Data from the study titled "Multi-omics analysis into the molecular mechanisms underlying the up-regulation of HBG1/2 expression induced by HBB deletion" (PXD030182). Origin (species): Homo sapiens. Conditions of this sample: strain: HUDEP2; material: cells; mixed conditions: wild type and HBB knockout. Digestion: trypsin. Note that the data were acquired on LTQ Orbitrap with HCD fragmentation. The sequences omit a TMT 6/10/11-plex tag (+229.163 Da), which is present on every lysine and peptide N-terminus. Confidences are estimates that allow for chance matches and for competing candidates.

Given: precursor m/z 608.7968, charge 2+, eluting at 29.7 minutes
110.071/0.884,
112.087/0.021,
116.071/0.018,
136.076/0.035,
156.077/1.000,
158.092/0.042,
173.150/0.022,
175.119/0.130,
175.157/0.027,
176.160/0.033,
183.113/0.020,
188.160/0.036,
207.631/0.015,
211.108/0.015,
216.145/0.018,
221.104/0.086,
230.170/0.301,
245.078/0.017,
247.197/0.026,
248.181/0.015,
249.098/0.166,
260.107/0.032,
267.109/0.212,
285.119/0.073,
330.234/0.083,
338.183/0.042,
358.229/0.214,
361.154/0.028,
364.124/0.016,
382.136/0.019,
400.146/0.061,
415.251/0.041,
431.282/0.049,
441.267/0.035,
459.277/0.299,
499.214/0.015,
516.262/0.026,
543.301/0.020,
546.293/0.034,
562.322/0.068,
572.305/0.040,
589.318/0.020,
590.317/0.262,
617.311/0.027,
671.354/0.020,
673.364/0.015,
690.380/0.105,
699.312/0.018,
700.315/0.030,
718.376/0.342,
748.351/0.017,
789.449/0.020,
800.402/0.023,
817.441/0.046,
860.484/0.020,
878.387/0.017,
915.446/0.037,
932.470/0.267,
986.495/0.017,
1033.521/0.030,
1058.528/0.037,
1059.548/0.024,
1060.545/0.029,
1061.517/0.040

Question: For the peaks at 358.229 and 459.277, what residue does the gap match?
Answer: Gap 101.048: threonine (T), residue mass 101.048.

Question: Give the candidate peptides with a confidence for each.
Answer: {"QTMQVDEH": 0.99}

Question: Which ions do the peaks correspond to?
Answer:
110.071 imm H
156.077 y1
230.170 intact tag
245.078 internal DE
260.107 internal MQ
267.109 y2-H2O
285.119 y2
330.234 a1
358.229 b1
361.154 internal TMQ
382.136 y3-H2O
400.146 y3
431.282 a2
441.267 b2-H2O
459.277 b2
499.214 y4
562.322 a3
572.305 b3-H2O
590.317 b3
690.380 a4
718.376 b4
789.449 a5
817.441 b5
915.446 b6-NH3
932.470 b6
1033.521 a7
1061.517 b7

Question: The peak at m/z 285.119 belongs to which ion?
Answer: At m/z 285.119 the ion is y2, which denotes the last 2 residues (EH), charge 1+.

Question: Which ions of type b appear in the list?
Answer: b1, b2, b3, b4, b5, b6 and b7.